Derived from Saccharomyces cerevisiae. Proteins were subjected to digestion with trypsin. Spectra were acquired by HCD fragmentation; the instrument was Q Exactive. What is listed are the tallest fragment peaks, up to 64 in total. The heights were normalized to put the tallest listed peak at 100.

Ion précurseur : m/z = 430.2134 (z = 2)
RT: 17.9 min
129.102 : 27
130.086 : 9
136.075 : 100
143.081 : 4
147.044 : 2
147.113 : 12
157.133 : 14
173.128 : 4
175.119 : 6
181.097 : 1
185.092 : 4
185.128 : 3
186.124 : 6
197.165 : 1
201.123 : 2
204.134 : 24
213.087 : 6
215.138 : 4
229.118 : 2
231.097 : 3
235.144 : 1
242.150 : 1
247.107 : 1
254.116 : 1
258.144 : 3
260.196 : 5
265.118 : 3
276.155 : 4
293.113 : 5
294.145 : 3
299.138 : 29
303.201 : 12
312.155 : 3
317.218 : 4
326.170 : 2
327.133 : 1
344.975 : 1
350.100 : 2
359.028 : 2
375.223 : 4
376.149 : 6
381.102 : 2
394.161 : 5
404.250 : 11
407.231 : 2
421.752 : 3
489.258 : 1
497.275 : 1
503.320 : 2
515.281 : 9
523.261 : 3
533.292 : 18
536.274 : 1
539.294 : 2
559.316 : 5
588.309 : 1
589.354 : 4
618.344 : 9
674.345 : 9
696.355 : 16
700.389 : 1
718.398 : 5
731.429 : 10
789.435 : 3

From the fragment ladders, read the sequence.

The neutral mass of the precursor (m/z 430.2134, 2+) is 858.412 Da.

y ions read from the C-terminal end; the starting point is water plus a proton (19.018):
y1 147.113: +128.095 = K
y2 204.134: +57.021 = G
y3 303.201: +99.067 = V
y4 404.250: +101.049 = T
y5 533.292: +129.042 = E
y6 696.355: +163.063 = Y
The gap from the last y ion to the whole peptide (MH+) is 163.06, which corresponds to Y

Result: YYETVGK, 858.412 Da (calculated).

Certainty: near certain
Annotated peaks: 136.075 [immonium Y], 299.138 [a2], 129.102 [y1-H2O], 204.134 [y2], 533.292 [y5], 696.355 [y6], 303.201 [y3], 147.113 [y1], 404.250 [y4], 130.086 [y1-NH3], 515.281 [y5-H2O], 376.149 [YET-H2O internal], 213.087 [ET-H2O internal], 186.124 [y2-H2O], 394.161 [YET internal], 293.113 [YE internal], 173.128 [TV-CO internal], 258.144 [y5-H2O^2], 265.118 [YE-CO internal], 231.097 [ET internal], 201.123 [TV internal], 327.133 [b2]
Probable co-eluting peptide: AAETLVEK, 2+, precursor 430.74. Ions: 143.081 [b2], 276.155 [y2], 375.223 [y3], 589.354 [y5], 718.398 [y6], 789.435 [y7]